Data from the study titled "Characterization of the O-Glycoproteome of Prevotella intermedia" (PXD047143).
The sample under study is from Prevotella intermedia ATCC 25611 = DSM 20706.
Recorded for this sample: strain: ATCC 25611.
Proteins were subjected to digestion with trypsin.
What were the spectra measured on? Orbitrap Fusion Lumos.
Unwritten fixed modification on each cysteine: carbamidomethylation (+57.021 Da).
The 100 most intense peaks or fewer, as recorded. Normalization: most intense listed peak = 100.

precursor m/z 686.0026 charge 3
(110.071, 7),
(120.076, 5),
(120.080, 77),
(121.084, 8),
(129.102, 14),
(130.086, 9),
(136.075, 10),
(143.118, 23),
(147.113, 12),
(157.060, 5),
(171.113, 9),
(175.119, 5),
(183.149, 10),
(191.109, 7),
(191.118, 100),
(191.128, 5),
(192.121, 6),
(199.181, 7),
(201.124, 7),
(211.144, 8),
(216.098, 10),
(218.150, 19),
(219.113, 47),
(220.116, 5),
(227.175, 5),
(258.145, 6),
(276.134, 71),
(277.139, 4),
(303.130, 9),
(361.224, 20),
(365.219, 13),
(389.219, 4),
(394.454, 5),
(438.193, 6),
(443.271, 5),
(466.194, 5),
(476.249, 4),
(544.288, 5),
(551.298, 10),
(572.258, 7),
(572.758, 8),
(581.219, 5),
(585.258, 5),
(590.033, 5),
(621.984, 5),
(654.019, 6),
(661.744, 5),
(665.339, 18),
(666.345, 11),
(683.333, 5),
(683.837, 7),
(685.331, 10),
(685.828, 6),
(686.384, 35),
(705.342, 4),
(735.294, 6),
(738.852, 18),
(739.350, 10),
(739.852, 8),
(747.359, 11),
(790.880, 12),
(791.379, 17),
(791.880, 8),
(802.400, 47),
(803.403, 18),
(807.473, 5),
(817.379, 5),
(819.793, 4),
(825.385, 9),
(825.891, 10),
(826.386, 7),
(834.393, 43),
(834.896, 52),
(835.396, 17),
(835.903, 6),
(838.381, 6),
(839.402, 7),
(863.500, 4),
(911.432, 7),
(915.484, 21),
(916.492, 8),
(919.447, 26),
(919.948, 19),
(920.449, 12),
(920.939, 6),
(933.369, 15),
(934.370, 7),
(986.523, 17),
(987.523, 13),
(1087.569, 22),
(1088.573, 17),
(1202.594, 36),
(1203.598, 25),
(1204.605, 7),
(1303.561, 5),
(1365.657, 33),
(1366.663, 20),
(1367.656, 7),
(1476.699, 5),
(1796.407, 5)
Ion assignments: 147.113: y1, 218.150: y2, 365.219: y3, 551.298: y4, 665.339: y5, 802.400: y6, 915.484: y7, 986.523: y8, 1087.569: y9, 544.288: y9^2, 1202.594: y10, 1365.657: y11, 683.333: y11^2, 747.359: y12^2, 790.880: y13^2, 834.393: y14^2, 919.447: y16^2, 219.113: b2, 276.134: b3, 389.219: b4, 476.249: b5, 129.102: y1-H2O, 130.086: y1-NH3, 201.124: y2-NH3, 1476.699: y12-NH3, 738.852: y12-NH3^2, 825.385: y14-H2O^2, 191.118: a2, 361.224: a4, 143.118: GI-CO internal, 171.113: GI internal, 216.098: SQ internal, 258.145: GIS internal, 303.130: SSQ internal, 466.194: SSQY internal, 585.258: HNWF internal, 110.071: immonium H, 120.080: immonium F, 136.075: immonium Y, 121.084: immonium F isotope, 192.121: a2 isotope, 220.116: b2 isotope, 277.139: b3 isotope, 666.345: y5 isotope, 683.837: y11^2 isotope, 739.350: y12-NH3^2 isotope, 739.852: y12-NH3^2 2nd isotope, 791.379: y13^2 isotope, 791.880: y13^2 2nd isotope, 803.403: y6 isotope, 825.891: y14-H2O^2 isotope, 826.386: y14-H2O^2 2nd isotope, 834.896: y14^2 isotope, 835.396: y14^2 2nd isotope, 835.903: y14^2 3rd isotope, 916.492: y7 isotope, 919.948: y16^2 isotope, 920.449: y16^2 2nd isotope, 987.523: y8 isotope, 1088.573: y9 isotope, 1203.598: y10 isotope, 1204.605: y10 2nd isotope, 1366.663: y11 isotope, 1367.656: y11 2nd isotope
Best match: AFGISSQYDTAIHNWFAK (prob. 0.99)
Mods: none
Elemental formula: C96H134N24O27
Matched intensity: 82%
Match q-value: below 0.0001
Residues the ladder does not order: A1-F2